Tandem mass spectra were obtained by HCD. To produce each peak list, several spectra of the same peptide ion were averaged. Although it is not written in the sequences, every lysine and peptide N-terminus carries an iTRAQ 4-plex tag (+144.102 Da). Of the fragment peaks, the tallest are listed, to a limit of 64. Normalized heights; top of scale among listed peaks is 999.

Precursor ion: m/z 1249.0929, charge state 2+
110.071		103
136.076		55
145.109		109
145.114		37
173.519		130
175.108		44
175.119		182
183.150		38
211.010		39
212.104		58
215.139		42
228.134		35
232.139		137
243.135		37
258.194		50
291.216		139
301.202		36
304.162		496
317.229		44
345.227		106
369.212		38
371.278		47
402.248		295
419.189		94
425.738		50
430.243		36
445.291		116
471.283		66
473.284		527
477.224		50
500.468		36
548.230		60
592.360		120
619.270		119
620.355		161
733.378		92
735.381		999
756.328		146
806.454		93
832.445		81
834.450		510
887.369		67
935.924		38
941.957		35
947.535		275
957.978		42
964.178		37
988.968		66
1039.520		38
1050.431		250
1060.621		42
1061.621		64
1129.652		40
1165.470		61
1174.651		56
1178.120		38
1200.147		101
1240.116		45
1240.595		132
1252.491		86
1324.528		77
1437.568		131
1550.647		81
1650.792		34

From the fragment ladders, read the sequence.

A neutral mass of 2496.171 Da follows from the precursor at m/z 1249.0929 with charge 2+.

y series, read from the C-terminus, beginning at water plus a proton (19.018):
y1 175.119: +156.101 = R
y2 304.162: +129.043 = E
y3 419.189: +115.027 = D
y4 548.230: +129.041 = E
y5 619.270: +71.040 = A
y6 756.328: +137.058 = H
y7 887.369: +131.041 = M
y8 1050.431: +163.062 = Y
y9 1165.470: +115.039 = D
y10 1252.491: +87.021 = S
y12 1437.568: +185.077 = tentatively A + N, or G + Q, order unknown
y13 1550.647: +113.079 = L/I
Whole peptide (MH+) minus the last y ion: 946.53 = an unresolved gap

The b series goes from the N-terminus, and its starting value is a proton (1.007):
b1 232.139: +231.132 = S with the terminal +144.10
b2 345.227: +113.088 = L/I
b3 402.248: +57.021 = G
b4 473.284: +71.036 = A
b5 620.355: +147.071 = F
b6 735.381: +115.026 = D
b7 834.450: +99.069 = V
b8 947.535: +113.085 = L/I
b9 1060.621: +113.086 = L/I
b10 1174.651: +114.030 = N

The complement of y 1252.491 lies 71.04 from b 1174.651: A

Match: SLGAFDVLLNASDYMHAEDER, calculated mass 2496.171 Da. The masses do not tell L from I, so that choice is not read from the ladders.

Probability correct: 0.99
Fragment matches: y1 +R 175.119, y2 +E 304.162, y3 +D 419.189, y4 +E 548.230, y5 +A 619.270, y6 +H 756.328, y7 +M 887.369, y8 +Y 1050.431, y9 +D 1165.470, y10 +S 1252.491, y12 +NA 1437.568, y13 +L 1550.647, b1 +S 232.139, b2 +L 345.227, b3 +G 402.248, b4 +A 473.284, b5 +F 620.355, b6 +D 735.381, b7 +V 834.450, b8 +L 947.535, b9 +L 1060.621, b10 +N 1174.651, a2 317.229, a4 445.291, a5 592.360, a7 806.454, precursor-NH3 2+ 1240.595, LN internal 228.134, immonium H 110.071, immonium Y 136.076, cleaved tag 145.109